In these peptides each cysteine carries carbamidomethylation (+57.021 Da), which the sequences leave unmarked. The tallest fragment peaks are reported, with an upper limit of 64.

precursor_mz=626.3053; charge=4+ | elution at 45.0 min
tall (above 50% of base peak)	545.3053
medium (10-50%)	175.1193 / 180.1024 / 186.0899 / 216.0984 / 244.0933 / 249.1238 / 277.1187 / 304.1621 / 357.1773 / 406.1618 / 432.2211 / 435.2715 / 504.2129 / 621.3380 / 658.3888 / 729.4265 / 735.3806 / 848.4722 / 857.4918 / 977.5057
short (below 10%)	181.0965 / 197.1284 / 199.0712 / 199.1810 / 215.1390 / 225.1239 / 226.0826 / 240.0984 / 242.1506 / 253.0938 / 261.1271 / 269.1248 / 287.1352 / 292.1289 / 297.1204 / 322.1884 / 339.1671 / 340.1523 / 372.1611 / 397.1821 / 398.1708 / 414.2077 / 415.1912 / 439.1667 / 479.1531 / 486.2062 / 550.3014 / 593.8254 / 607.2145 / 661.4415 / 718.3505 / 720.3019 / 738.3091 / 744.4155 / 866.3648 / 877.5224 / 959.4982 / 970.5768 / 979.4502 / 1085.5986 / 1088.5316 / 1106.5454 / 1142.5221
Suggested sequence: NELM[+15.9949]YQLEQDHDLQAILQER
Match confidence: 0.99
PTMs: oxidation on M4
Formula: C106H168N30O38S
Theoretical neutral mass: 2501.1857 Da
Matched intensity: 53%
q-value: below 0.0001
Source protein: ATP-dependent RNA helicase A (DHX9, Q08211)
Location: 366-385
Measured neutral mass: 2501.192 Da
Interpreted peaks: 175.1193 is y1; 304.1621 is y2; 432.2211 is y3; 545.3053 is y4; 658.3888 is y5; 729.4265 is y6; 857.4918 is y7; 970.5768 is y8; 1085.5986 is y9; 244.0933 is b2; 357.1773 is b3; 504.2129 is b4; 979.4502 is b16^2; 287.1352 is y2-NH3; 414.2077 is y3-H2O; 415.1912 is y3-NH3; 226.0826 is b2-H2O; 339.1671 is b3-H2O; 340.1523 is b3-NH3; 486.2062 is b4-H2O; 216.0984 is a2; 242.1506 is int(QL); 253.0938 is int(DH); 261.1271 is int(LM[+15.9949]); 292.1289 is int(YQ); 439.1667 is int(M[+15.9949]YQ)

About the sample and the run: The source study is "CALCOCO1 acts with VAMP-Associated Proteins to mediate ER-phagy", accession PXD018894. Sample species: Homo sapiens. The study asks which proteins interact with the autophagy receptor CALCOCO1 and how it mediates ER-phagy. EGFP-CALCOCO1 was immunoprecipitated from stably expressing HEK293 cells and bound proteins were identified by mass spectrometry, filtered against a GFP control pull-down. Sample conditions: strain: Flp-In T-REx HEK293; material: cell lysate; genotype: stable expression of EGFP-CALCOCO1; treatment: bait: EGFP-CALCOCO1; extract: GFP immunoprecipitate. Digestion: trypsin. Peptides were fragmented with HCD and the spectra were recorded on Q Exactive.